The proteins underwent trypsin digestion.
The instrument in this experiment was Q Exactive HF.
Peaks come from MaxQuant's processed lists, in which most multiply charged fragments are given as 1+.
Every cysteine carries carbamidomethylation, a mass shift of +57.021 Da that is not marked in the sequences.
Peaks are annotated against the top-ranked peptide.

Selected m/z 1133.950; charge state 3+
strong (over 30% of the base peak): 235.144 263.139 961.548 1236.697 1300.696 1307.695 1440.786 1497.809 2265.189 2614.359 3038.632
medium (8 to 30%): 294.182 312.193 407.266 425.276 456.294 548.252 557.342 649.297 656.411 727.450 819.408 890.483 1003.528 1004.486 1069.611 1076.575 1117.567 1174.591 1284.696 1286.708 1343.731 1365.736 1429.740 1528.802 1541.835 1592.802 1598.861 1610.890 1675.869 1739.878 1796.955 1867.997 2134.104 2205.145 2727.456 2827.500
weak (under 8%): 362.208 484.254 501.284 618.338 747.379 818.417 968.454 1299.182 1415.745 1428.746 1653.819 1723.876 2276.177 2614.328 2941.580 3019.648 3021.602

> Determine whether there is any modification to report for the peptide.
No modification to report.

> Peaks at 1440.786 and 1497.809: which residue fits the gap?
It works out to 57.023, which fits glycine (G) (residue mass 57.021).

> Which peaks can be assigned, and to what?
235.144 is a2 | 263.139 is b2 | 294.182 is internal PLT-H2O | 312.193 is internal PLT | 362.208 is b3 | 425.276 is internal PLTL | 456.294 is y4 | 557.342 is y5 | 656.411 is y6 | 727.450 is y7 | 961.548 is y9 | 1076.575 is y10 | 1286.708 is y12 | 1299.182 is y27-NH3++ | 1307.695 is y27++ | 1343.731 is y13 | 1440.786 is y14 | 1497.809 is y15 | 1610.890 is y16 | 1796.955 is y18 | 1867.997 is y19 | 2134.104 is y21 | 2205.145 is y22 | 2276.177 is y23 | 2614.359 is y27 | 2727.456 is y28 | 2941.580 is y30 | 3021.602 is y31-NH3 | 3038.632 is y31

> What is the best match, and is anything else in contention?
* VYVPLTLPGLAAAHEAGELGPGPLDAYAVTPALR, 99%